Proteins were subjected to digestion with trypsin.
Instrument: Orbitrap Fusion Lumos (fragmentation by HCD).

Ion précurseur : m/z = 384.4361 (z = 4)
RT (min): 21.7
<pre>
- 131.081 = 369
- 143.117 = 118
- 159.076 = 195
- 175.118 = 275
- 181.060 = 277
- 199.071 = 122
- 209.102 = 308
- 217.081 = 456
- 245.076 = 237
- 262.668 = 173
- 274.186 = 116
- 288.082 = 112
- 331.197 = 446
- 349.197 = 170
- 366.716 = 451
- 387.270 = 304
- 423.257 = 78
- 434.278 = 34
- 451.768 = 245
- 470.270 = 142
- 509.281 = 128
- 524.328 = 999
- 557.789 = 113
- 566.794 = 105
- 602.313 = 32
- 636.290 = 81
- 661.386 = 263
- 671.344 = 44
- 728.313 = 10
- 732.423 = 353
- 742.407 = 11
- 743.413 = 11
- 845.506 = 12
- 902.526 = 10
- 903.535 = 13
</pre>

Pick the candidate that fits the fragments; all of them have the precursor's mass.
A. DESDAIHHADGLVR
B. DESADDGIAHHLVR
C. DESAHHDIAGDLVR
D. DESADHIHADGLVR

B fits best. Count the b and y ions that match: 6 for A, 17 for B, 6 for C and 7 for D.

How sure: very high, 99%
Fragment ions: 175.118 y1, 274.186 y2, 387.270 y3, 524.328 y4, 262.668 y4^2+, 661.386 y5, 331.197 y5^2+, 732.423 y6, 366.716 y6^2+, 845.506 y7, 423.257 y7^2+, 902.526 y8, 451.768 y8^2+, 509.281 y9^2+, 566.794 y10^2+, 602.313 y11^2+, 245.076 b2, 557.789 y10-18^2+, 217.081 a2, 131.081 int(SA-28), 159.076 int(SA), 209.102 int(AH), 288.082 int(DDG)